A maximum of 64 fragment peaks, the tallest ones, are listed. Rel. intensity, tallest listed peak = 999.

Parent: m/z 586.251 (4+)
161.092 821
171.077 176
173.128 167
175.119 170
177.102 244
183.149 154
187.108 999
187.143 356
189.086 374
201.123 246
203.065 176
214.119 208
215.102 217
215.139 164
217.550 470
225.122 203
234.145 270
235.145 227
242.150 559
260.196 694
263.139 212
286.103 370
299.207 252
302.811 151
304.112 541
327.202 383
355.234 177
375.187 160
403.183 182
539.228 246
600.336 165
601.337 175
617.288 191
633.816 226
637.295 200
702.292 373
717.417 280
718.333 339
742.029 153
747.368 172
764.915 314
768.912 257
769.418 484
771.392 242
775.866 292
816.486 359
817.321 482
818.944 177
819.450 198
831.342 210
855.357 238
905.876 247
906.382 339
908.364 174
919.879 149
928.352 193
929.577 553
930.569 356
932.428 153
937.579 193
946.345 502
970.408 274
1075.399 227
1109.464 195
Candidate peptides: {"TSDVTSTKGNEFEDYC(gsh)LK": 0.40, "other": 0.60}
Fragment assignments:
161.092 821 a2
171.077 176 b2-18
173.128 167 ?
175.119 170 ?
177.102 244 ?
183.149 154 ?
187.108 999 ?
187.143 356 ?
189.086 374 b2
201.123 246 ?
203.065 176 ?
214.119 208 ?
215.102 217 ?
215.139 164 ?
217.550 470 ?
225.122 203 ?
234.145 270 ?
235.145 227 ?
242.150 559 ?
260.196 694 y2
263.139 212 ?
286.103 370 b3-18
299.207 252 ?
302.811 151 ?
304.112 541 b3
327.202 383 ?
355.234 177 ?
375.187 160 a4
403.183 182 b4
539.228 246 y16^4
600.336 165 ?
601.337 175 ?
617.288 191 ?
633.816 226 ?
637.295 200 ?
702.292 373 ?
717.417 280 ?
718.333 339 ?
742.029 153 ?
747.368 172 ?
764.915 314 ?
768.912 257 ?
769.418 484 ?
771.392 242 ?
775.866 292 ?
816.486 359 ?
817.321 482 y11-17^2
818.944 177 ?
819.450 198 ?
831.342 210 y4
855.357 238 ?
905.876 247 ?
906.382 339 ?
908.364 174 ?
919.879 149 y13^2
928.352 193 y5-18
929.577 553 ?
930.569 356 ?
932.428 153 ?
937.579 193 ?
946.345 502 ?
970.408 274 y14^2
1075.399 227 y6
1109.464 195 ?

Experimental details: The sample comes from Mus musculus. Sample conditions: strain: NRAS-mutated mouse melanoma cells; material: cultured melanoma cells; medium: HAM F-12 with 10% fetal bovine serum; extract: anti-ARAF immunoprecipitation, on-bead tryptic digest. Proteolysis: trypsin. Run on Q Exactive HF-X, fragmented with HCD.